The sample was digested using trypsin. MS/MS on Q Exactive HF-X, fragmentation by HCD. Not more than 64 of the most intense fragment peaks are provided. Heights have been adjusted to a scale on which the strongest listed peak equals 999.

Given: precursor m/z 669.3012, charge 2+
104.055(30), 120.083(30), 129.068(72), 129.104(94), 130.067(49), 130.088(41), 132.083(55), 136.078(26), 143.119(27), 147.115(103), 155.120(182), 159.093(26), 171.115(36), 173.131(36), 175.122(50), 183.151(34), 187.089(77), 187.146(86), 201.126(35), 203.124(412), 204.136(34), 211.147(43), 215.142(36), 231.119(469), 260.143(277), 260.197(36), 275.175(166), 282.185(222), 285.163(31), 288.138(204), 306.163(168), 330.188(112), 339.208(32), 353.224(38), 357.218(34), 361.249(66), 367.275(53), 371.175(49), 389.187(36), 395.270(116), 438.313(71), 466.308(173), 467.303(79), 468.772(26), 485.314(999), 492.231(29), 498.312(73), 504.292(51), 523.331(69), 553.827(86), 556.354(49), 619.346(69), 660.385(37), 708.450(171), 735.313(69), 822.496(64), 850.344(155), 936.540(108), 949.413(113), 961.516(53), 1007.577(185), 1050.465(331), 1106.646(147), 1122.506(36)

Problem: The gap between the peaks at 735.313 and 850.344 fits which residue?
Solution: Gap 115.031: aspartate (D), residue mass 115.027.

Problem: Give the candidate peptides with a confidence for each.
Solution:
1) TWTVDNEADMR (confidence 0.99)

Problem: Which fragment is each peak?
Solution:
| m/z | ion |
|---|---|
| 104.055 | imm(M) |
| 159.093 | imm(W) |
| 175.122 | y1 |
| 260.143 | a2 |
| 288.138 | b2 |
| 306.163 | y2 |
| 371.175 | b3-H2O |
| 389.187 | b3 |
| 492.231 | y4 |
| 735.313 | y6 |
| 850.344 | y7 |
| 949.413 | y8 |
| 1050.465 | y9 |
Apparently also in the isolation window: VMVANNPLHTLK, charge 2, m/z 668.88; its peaks: y1 147.115, b2 231.119, b3 330.188, y3 361.249, y4 498.312, y6 708.450, y7 822.496, y8 936.540, y9 1007.577, y10 1106.646